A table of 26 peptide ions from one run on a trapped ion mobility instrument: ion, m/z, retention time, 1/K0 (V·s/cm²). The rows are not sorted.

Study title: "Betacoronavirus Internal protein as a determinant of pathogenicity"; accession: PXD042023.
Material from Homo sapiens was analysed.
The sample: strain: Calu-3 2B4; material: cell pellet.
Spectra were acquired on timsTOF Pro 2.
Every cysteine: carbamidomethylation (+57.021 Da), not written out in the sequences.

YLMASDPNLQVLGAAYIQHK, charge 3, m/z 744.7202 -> 1/K0 1.011, RT 43.9 min
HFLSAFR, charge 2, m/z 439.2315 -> 1/K0 0.812, RT 24.6 min
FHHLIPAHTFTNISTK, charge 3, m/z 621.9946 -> 1/K0 0.839, RT 25.7 min
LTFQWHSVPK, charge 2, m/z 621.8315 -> 1/K0 0.927, RT 31.2 min
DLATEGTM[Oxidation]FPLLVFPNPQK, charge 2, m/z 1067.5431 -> 1/K0 1.217, RT 54.7 min
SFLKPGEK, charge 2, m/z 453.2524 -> 1/K0 0.811, RT 12.1 min
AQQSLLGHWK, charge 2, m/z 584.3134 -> 1/K0 0.926, RT 23.8 min
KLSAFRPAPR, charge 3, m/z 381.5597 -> 1/K0 0.746, RT 12.8 min
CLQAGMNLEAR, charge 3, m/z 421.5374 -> 1/K0 0.718, RT 29.5 min
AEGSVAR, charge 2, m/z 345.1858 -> 1/K0 0.722, RT 15.6 min
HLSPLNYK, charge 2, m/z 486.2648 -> 1/K0 0.848, RT 17.7 min
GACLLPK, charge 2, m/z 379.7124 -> 1/K0 0.738, RT 19.7 min
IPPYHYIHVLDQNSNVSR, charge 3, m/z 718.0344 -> 1/K0 0.900, RT 31.8 min
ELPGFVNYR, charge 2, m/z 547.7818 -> 1/K0 0.890, RT 35.7 min
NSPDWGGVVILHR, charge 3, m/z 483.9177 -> 1/K0 0.811, RT 36.7 min
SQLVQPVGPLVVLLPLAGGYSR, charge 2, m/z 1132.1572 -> 1/K0 1.268, RT 56.6 min
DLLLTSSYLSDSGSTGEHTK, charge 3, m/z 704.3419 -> 1/K0 0.977, RT 38.6 min
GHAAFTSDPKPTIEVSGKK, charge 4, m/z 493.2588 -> 1/K0 0.797, RT 18.0 min
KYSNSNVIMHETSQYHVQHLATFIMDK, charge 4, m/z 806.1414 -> 1/K0 0.967, RT 36.9 min
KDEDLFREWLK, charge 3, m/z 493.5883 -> 1/K0 0.797, RT 38.7 min
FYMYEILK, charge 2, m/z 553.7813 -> 1/K0 0.898, RT 43.1 min
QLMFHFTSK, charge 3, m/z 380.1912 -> 1/K0 0.749, RT 29.9 min
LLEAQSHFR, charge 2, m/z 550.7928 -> 1/K0 0.897, RT 18.4 min
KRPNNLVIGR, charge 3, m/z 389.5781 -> 1/K0 0.739, RT 11.2 min
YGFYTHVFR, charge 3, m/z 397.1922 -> 1/K0 0.745, RT 31.1 min
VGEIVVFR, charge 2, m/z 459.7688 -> 1/K0 0.817, RT 34.7 min